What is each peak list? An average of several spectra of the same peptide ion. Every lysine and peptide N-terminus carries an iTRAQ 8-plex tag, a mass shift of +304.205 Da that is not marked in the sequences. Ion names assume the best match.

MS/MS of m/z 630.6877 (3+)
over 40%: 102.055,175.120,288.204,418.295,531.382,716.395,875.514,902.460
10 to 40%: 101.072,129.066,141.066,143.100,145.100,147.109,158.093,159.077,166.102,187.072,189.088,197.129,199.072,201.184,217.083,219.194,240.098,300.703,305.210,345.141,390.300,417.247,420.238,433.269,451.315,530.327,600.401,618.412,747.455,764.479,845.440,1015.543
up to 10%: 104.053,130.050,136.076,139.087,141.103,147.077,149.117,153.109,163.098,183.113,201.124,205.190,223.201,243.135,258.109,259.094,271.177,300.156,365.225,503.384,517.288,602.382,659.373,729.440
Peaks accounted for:
y1+ +R	175.12
y2+ +L	288.20
y3+ +E	417.25
y4+ +I	530.33
y5+ +E	659.37
y6+ +G	716.40
y7+ +E	845.44
y8+ +G	902.46
y9+ +L	1015.54
b1+ +L	418.30
b2+ +L	531.38
b3+ +S	618.41
b4+ +E	747.46
b5+ +Q	875.51
y1-NH3+	158.09
y2-NH3+	271.18
b3-H2O+	600.40
b4-H2O+	729.44
a1+	390.30
a2+	503.38
internal GE-CO	159.08
internal LS-H2O	183.11
internal GE	187.07
internal SE-CO	189.09
internal SE-H2O	199.07
internal LS	201.12
internal SE	217.08
internal EQ-H2O	240.10
internal EI	243.14
internal EQ	258.11
internal LGE	300.16
internal SEQ	345.14
immonium Q	101.07
immonium E	102.06
whole tag	305.21
Candidates:
  LLSEQLGEGEIELR (prob. 99%)
Formula: C75[13C]7H140N21[15N]O28
Calculated monoisotopic mass: 1889.0413 Da
Intensity explained: 73%
Source protein: Probable ketoamine kinase YniA (yniA, P77739)
Residues: 8-21
Protein's organism: Escherichia coli
Order not shown by the fragments: none

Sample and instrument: Organism: Escherichia coli. Fragmentation used: HCD.